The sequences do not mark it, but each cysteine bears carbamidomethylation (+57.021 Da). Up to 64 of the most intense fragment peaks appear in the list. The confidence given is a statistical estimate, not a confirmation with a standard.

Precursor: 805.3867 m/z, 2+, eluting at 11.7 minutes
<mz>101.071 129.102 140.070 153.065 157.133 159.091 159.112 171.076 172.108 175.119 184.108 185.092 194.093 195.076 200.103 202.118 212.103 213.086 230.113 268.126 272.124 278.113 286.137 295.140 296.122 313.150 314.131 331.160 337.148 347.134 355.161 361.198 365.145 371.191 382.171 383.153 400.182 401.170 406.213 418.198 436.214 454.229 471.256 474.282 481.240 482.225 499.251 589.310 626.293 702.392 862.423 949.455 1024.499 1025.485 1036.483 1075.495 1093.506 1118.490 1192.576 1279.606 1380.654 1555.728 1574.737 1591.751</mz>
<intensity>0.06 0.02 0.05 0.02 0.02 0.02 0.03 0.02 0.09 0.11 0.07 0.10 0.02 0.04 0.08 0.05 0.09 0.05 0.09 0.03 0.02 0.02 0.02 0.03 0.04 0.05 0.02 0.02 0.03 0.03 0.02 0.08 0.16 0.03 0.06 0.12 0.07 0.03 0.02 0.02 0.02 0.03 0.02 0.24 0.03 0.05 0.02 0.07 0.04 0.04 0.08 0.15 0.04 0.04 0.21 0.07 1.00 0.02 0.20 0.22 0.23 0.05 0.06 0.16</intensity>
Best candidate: QTTSVGSSCLDLWR
Certainty: near certain
Elemental formula: C67H108N20O24S | Theoretical neutral mass: 1608.7566 Da | Mass error: +1.4 ppm | Bond coverage: 12 of 13 | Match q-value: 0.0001
Fragment assignments: y1 at 175.119 | y2 at 361.198 | y3 at 474.282 | y4 at 589.310 | y5 at 702.392 | y6 at 862.423 | y7 at 949.455 | y8 at 1036.483 | y9 at 1093.506 | y10 at 1192.576 | y11 at 1279.606 | y12 at 1380.654 | b2 at 230.113 | b3 at 331.160 | y9-H2O at 1075.495 | b2-H2O at 212.103 | b2-NH3 at 213.086 | b3-H2O at 313.150 | b3-NH3 at 314.131 | b4-H2O at 400.182 | b4-NH3 at 401.170 | b5-H2O at 499.251 | a1 at 101.071 | a2 at 202.118 | Imm-W at 159.091

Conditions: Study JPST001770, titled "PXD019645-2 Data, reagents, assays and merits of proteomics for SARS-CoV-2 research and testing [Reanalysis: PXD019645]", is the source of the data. The study provides deep-scale proteomes of cell lines used in SARS-CoV-2 research (Calu-3, Caco-2, ACE2-transfected A549 and Vero E6) and follows proteome changes in Vero E6 cells on viral infection. It also builds spectral libraries for DIA and PRM assays of SARS-CoV-2 proteins. Peptides were generated by digestion with trypsin. The instrument in this experiment was Orbitrap Fusion Lumos.